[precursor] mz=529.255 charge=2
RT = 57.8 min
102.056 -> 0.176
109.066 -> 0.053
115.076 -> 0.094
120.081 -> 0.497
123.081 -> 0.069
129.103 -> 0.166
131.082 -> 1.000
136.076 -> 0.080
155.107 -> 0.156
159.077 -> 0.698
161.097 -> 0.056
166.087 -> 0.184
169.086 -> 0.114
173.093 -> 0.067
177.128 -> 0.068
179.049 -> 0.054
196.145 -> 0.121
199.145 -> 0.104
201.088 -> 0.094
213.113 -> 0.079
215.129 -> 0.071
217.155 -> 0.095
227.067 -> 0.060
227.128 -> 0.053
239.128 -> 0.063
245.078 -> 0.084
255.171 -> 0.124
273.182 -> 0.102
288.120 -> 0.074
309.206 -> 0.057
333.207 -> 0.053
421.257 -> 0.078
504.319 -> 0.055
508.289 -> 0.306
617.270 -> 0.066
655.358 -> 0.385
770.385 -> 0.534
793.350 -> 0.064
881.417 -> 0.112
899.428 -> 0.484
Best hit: SAEDFSRVF (prob. 0.99)
Molecular formula: C47H68N12O16; Monoisotopic mass: 1056.4876 Da; Explained intensity: 72%; Bond coverage: 7 of 8; From protein: Dematin (Dmtn, Q9WV69); Observed mass: 1056.495 Da
Peak identities:
ion	m/z
a2	131.082
b2	159.077
y6	770.385
imm. F	120.081
y7	899.428
y5	655.358
y4	508.289
y1	166.087
imm. E	102.056
y7-H2O	881.417
int(AE)	201.088
int(ED)	245.078
y3	421.257
b3	288.120
int(AE-CO)	173.093
b7	793.350
int(ED-H2O)	227.067

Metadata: Organism(s): Mus musculus. Conditions of this sample: material: brain; strain: C57BL/KS; genotype: Lepr db/+; health: lean control; time: age 15 weeks. The peptides went into the measurement without being digested by a protease. Ions fragmented via HCD.